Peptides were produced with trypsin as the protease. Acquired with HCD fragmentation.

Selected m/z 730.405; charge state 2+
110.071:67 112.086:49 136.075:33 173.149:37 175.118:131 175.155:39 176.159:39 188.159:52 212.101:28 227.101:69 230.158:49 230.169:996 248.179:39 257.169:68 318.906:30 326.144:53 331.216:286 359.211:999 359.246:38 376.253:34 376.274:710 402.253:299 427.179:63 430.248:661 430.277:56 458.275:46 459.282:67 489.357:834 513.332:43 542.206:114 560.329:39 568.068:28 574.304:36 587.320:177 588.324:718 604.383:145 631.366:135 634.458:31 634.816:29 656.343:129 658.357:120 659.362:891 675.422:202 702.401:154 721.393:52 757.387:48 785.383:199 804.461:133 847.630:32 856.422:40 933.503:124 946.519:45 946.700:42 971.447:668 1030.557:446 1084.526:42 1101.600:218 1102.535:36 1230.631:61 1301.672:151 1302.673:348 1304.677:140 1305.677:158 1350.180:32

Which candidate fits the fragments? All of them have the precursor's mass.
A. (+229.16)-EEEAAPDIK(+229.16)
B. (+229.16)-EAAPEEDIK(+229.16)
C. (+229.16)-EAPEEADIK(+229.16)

C
b and y ions matched to peaks: 8 for A, 10 for B and 15 for C.

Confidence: almost certain, 99%
Labelled peaks:
376.274 y1
489.357 y2
604.383 y3
675.422 y4
804.461 y5
933.503 y6
1030.557 y7
1101.600 y8
359.211 b1
430.248 b2
656.343 b4
785.383 b5
856.422 b6
971.447 b7
1084.526 b8
359.246 y1-NH3
331.216 a1
402.253 a2
757.387 a5
721.393 precursor-H2O++
227.101 int(PE)
427.179 int(APEE)
542.206 int(PEEAD)
230.169 whole tag